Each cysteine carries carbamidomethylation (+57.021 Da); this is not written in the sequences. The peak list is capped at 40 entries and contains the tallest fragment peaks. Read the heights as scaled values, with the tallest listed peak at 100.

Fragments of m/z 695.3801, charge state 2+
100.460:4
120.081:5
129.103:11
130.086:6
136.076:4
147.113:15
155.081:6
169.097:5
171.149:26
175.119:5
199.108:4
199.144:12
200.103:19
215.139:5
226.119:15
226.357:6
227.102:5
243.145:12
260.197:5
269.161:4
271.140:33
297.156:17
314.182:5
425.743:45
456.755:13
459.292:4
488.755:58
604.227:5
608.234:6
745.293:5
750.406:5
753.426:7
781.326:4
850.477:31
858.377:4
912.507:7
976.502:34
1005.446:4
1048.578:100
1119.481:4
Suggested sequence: AGAAAPTPPAPELAR
Chance of being right: 90%
Calculated monoisotopic mass: 1388.7412 Da
Precursor error: +3.2 ppm
Backbone bonds with an ion: 6 of 14
Source protein: Xyloside xylosyltransferase 1 (Xxylt1, Q3U4G3)
Interpreted peaks:
y10+ 1048.58
y8++ 425.74
b4+ 271.14
y8+ 850.48
b3+ 200.10
a4+ 243.15
y7+ 753.43
internal AP 169.10
internal PE 227.10
y1+ 175.12
internal PT 199.11

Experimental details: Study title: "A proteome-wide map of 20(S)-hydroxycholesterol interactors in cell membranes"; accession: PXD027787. The specimen is from Mus musculus. Recorded for this sample: strain: NIH3T3; material: cell lysate; extract: biotinylated 20(S)-hydroxycholesterol probe pulldown. Enzyme: trypsin. The peptide ions were fragmented by HCD.